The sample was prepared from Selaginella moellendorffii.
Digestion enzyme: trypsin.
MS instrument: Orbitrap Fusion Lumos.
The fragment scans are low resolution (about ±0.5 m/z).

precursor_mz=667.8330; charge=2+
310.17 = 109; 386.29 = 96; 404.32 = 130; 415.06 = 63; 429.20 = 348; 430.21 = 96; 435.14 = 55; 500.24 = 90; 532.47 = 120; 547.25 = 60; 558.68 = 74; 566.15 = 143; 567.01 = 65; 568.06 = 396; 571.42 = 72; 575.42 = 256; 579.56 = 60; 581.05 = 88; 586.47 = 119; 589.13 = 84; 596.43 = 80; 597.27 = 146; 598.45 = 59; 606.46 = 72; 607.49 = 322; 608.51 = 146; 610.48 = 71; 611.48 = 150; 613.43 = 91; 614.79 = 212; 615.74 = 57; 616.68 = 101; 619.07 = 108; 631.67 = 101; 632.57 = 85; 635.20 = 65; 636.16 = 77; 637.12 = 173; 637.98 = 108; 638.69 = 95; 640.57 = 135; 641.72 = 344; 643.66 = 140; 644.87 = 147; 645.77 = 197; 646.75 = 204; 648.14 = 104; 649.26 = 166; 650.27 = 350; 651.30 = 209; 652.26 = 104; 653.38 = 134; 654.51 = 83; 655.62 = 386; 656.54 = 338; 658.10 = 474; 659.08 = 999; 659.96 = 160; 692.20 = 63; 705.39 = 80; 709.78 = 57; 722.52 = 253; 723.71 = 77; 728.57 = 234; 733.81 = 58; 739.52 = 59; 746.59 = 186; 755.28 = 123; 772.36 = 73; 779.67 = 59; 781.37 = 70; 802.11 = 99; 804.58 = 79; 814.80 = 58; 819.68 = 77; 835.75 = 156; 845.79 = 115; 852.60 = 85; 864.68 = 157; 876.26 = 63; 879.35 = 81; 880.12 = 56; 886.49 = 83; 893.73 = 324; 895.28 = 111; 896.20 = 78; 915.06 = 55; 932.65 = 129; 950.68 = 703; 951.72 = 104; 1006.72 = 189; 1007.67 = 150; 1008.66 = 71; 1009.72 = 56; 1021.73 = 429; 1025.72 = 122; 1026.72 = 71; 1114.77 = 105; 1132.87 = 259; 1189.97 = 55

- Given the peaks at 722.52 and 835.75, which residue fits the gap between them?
  Delta = 113.23; match: leucine or isoleucine (L/I) (residue mass 113.08).

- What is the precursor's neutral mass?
  Applying (m/z − 1.00728) × 2 yields 1333.651 Da.

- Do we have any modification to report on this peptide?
  No, nothing to report.

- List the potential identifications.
  * LSQGNLDPAEYK | 0.99

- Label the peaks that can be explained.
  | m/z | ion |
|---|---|
| 310.17 | y_2+ |
| 386.29 | b_4+ |
| 500.24 | b_5+ |
| 568.06 | y_10++ |
| 596.43 | b_6-NH3+ |
| 607.49 | y_5+ |
| 608.51 | y_5+ iso1 |
| 611.48 | y_11++ |
| 613.43 | b_6+ |
| 659.08 | parent-H2O++ |
| 722.52 | y_6+ |
| 723.71 | y_6+ iso1 |
| 728.57 | b_7+ |
| 835.75 | y_7+ |
| 1006.72 | y_9+ |
| 1025.72 | b_10+ |
| 1026.72 | b_10+ iso1 |

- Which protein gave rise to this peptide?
  Valine--tRNA ligase, mitochondrial (SELMODRAFT_148024, D8RL11), residues 586 to 597; it is shared, with other genes numbering 1.

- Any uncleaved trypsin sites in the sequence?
  None were missed.

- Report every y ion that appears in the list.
  y2, y5, y6, y7, y9, y10 and y11.